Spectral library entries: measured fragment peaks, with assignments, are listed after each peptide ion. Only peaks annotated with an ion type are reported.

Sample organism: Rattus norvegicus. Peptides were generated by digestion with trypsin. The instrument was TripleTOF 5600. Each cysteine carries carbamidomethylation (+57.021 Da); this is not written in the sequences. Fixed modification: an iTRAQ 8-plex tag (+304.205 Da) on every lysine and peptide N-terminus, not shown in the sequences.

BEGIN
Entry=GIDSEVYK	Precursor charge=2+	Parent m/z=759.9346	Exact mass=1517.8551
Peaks
(136.076,43) = immonium Y,
(362.233,100) = b1,
(475.317,36) = b2,
(614.379,24) = y2,
(677.377,37) = b4,
(713.447,24) = y3
END
How sure: confident

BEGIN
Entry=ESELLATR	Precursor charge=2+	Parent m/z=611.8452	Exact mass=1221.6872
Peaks
(175.119,94) = y1,
(330.173,57) = y3-NH3,
(347.204,51) = y3,
(406.260,45) = a1,
(434.249,100) = b1,
(460.289,28) = y4,
(503.281,28) = b2-H2O,
(573.365,66) = y5,
(632.316,34) = b3-H2O,
(650.325,50) = b3,
(763.423,62) = b4,
(789.446,94) = y7
END
How sure: confident